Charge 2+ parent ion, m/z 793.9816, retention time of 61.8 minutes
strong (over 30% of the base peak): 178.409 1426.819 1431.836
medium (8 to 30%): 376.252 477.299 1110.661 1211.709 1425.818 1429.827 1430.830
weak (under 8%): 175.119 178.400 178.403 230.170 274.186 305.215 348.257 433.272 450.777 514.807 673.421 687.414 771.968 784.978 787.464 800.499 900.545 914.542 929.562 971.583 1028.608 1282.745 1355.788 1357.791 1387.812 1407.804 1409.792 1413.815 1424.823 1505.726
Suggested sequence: [TMTpro]-ATPVNLAGLATVR (high)
Calculated monoisotopic mass: 1585.9476 Da
Mass error: +0.6 ppm
Backbone bonds with an ion: 9 of 12
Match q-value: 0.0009
Precursor neutral mass: 1585.949 Da
Peaks accounted for:
| m/z | ion |
|---|---|
| 175.119 | y_1 |
| 274.186 | y_2 |
| 305.215 | tag ion |
| 348.257 | a_1 |
| 376.252 | b_1 |
| 477.299 | b_2 |
| 673.421 | b_4 |
| 687.414 | y_7 |
| 784.978 | p-H2O++ |
| 787.464 | b_5 |
| 800.499 | y_8 |
| 900.545 | b_6 |
| 914.542 | y_9 |
| 971.583 | b_7 |
| 1028.608 | b_8 |
| 1110.661 | y_11 |
| 1211.709 | y_12 |

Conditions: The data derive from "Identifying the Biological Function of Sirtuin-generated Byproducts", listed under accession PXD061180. The sample was obtained from Homo sapiens. The sample: strain: HCT116; material: cell lysate; extract: soluble fraction after 48-58 °C heat gradient; multiplexed treatments: water control, O-acetyl-ADP-ribose, ADP-ribose, nicotinamide, NAD, AMP (1 mM each). Protein digestion was performed with trypsin. Acquisition details: instrument Orbitrap Fusion Lumos, fragmentation HCD.